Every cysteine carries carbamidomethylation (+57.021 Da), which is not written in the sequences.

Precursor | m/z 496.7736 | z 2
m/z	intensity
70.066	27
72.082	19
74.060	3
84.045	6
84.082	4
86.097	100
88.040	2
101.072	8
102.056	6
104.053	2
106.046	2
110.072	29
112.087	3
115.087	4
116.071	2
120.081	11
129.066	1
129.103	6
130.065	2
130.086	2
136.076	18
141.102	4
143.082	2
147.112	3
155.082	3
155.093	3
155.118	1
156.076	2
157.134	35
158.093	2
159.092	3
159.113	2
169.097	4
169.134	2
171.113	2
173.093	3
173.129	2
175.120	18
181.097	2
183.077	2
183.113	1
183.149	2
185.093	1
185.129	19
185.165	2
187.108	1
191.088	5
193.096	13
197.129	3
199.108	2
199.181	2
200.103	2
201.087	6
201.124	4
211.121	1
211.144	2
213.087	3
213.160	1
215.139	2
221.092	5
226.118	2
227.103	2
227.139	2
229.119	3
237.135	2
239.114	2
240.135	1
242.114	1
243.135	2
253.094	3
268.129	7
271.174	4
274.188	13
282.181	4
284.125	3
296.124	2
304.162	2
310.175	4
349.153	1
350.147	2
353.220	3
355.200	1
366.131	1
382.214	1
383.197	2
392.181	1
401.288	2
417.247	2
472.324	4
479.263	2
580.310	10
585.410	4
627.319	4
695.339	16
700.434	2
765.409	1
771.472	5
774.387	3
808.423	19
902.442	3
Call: ALLDYIER
Est. probability: 50%
Runners-up: ALIDYLER (confidence 50%)
The sequence fits with Ile and with Leu.
Precursor neutral mass: 991.533 Da
Peak assignments for the leading candidate: 175.120 y1+, 304.162 y2+, 417.247 y3+, 580.310 y4+, 695.339 y5+, 808.423 y6+, 185.129 b2+, 158.093 y1-NH3+, 157.134 a2+, 201.124 LD-CO internal, 215.139 IE-CO internal, 229.119 LD internal, 243.135 IE internal, 392.181 LDY internal, 84.045 E-H2O immonium, 86.097 L/I immonium, 88.040 D immonium, 102.056 E immonium, 112.087 R-NH3 immonium, 136.076 Y immonium

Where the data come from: In terms of species, the sample is from Streptomyces rimosus subsp. rimosus. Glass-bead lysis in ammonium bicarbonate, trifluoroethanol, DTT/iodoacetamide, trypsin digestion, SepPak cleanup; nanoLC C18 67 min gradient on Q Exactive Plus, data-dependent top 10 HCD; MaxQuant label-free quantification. Sample details: material: cells. Proteolysis was carried out with trypsin. Processing: isotope clusters collapsed and converted to charge 1; other peaks left as measured.